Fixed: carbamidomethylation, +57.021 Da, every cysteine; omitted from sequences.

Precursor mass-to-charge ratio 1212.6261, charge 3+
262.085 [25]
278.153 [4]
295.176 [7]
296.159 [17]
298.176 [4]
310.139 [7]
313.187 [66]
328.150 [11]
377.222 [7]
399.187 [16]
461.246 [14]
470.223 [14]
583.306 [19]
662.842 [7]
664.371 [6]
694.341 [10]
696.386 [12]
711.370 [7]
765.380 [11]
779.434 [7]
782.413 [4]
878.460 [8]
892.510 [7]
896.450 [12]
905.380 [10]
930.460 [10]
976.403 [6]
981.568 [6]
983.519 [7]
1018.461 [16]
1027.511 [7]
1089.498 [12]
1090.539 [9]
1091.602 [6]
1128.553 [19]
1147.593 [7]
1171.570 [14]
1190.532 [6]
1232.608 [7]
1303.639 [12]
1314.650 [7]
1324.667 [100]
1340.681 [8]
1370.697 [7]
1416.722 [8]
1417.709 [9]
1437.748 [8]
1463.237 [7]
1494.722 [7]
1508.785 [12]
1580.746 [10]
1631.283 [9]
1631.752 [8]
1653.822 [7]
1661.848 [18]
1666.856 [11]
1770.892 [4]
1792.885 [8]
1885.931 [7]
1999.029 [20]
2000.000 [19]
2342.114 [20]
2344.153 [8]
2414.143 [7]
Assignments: 278.153 -> y2 | 295.176 -> b3-H2O | 296.159 -> b3-NH3 | 298.176 -> internal-PVT | 310.139 -> internal-PTE-H2O | 313.187 -> b3 | 328.150 -> internal-PTE | 377.222 -> y3 | 399.187 -> internal-PTEA | 470.223 -> internal-PTEAA | 583.306 -> internal-PTEAAI | 662.842 -> y12 2+ | 664.371 -> y6 | 694.341 -> b7-NH3 | 711.370 -> b7 | 765.380 -> b8-NH3 | 782.413 -> b8 | 878.460 -> b9-NH3 | 896.450 -> y8 | 1027.511 -> y9 | 1090.539 -> b21-H2O 2+ | 1091.602 -> b11-H2O | 1128.553 -> y10 | 1147.593 -> b22-NH3 2+ | 1171.570 -> y21 2+ | 1324.667 -> y12 | 1370.697 -> y25 2+ | 1437.748 -> y13 | 1508.785 -> y14 | 1661.848 -> y31 2+ | 1770.892 -> y16 | 2342.114 -> y21
Assignment: QALPTEAAILTLAPHSSYFDAIPVTMTMSSIVMK selected as M+1 (highly likely, 90%)
Modifications: none | Formula: C163H264N38O49S3 | Backbone bonds with an ion: 15 of 33 | Source protein: Lysophosphatidylcholine acyltransferase 1 (LPCAT1, Q8NF37) | Location: 121-154 | Precursor neutral mass: 3634.856 Da (M+1 peak) | Residues the ladder does not order: Q1-L3, P4-A7, L10-A13, P14-Y18, F19-D20, P23-V24, T27-M28, S29-I31, M33-K34

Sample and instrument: Species sampled: Homo sapiens. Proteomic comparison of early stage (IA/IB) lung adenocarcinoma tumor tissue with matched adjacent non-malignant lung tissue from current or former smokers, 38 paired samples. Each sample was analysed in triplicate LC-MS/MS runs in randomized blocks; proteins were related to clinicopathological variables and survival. Experimental condition: material: lung tissue; clinical group: lung adenocarcinoma tumor; method: nanoLC-MS/MS, Q Exactive Plus, data-dependent, label-free. Cleavage enzyme: trypsin. Fragmentation was carried out by HCD.